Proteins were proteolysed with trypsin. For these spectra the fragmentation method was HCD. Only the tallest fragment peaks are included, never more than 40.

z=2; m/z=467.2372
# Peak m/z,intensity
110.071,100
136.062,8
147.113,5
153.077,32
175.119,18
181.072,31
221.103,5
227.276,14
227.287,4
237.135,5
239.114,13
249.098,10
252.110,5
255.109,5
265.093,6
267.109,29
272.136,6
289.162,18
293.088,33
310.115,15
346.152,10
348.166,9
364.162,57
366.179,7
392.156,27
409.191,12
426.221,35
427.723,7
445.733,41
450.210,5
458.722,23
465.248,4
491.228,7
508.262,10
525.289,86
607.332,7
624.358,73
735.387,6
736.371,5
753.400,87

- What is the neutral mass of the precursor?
  It comes to 932.460 Da, via (m/z − 1.00728) × 2.

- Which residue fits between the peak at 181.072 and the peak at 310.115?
  A gap of 129.043 fits glutamate (E), residue mass 129.043.

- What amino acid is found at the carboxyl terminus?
  R, arginine.

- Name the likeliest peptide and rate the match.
  - (+43.01)-HEVVHNR, very likely

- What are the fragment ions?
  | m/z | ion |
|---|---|
| 110.071 | imm(H) |
| 153.077 | a1 |
| 175.119 | y1 |
| 181.072 | b1 |
| 237.135 | VH internal |
| 252.110 | HN internal |
| 272.136 | y2-NH3 |
| 289.162 | y2 |
| 310.115 | b2 |
| 426.221 | y3 |
| 458.722 | precursor-NH3++ |
| 465.248 | EVVH internal |
| 508.262 | y4-NH3 |
| 525.289 | y4 |
| 607.332 | y5-NH3 |
| 624.358 | y5 |
| 735.387 | y6-H2O |
| 736.371 | y6-NH3 |
| 753.400 | y6 |

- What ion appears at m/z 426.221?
  Assignment for m/z 426.221: y3, i.e. the last 3 residues (HNR), charge 1+.

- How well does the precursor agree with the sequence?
  theoretical_mz=467.2361; error=+2.3 ppm.

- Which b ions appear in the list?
  b1 and b2.